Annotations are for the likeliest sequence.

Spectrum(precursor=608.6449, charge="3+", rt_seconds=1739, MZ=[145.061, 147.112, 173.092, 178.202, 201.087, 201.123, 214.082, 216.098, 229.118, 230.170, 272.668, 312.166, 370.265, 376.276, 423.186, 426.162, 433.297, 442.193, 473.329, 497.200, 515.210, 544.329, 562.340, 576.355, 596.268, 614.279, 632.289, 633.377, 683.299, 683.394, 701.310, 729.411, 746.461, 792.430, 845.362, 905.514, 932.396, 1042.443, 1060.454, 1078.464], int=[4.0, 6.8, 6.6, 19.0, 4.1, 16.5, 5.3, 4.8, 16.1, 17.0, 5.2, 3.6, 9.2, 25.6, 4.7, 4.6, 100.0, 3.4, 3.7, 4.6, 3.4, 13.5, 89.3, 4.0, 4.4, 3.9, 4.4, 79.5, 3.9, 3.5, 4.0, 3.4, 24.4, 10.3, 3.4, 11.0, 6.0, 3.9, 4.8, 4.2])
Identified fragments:
internal GS 145.061
internal TA 173.092
internal AE 201.087
a2 201.123
internal SQ 216.098
b2 229.118
intact tag 230.170
y3-H2O++ 272.668
y1 376.276
y2 433.297
b5-H2O 442.193
y3-H2O 544.329
y3 562.340
b7-H2O 614.279
b7 632.289
y4 633.377
b8-H2O 701.310
y5 746.461
b10-H2O 845.362
b11-H2O 932.396
b12-H2O 1060.454
b12 1078.464
Top candidate: VEGSSTASSGSQLAEGK[TMT6plex] (0.90)
PTMs: a TMT 6/10/11-plex tag on K17
Molecular formula: C71[13C]4H127N20[15N]O31
Calculated mass: 1822.9111 Da
Mass error: +0.9 ppm
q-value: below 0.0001
Organism: Mus musculus
Measured neutral mass: 1822.913 Da

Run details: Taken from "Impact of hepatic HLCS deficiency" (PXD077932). The biological material was derived from Mus musculus. The digesting enzyme was trypsin. Fragmentation was carried out by HCD, with Orbitrap Fusion Lumos as the instrument.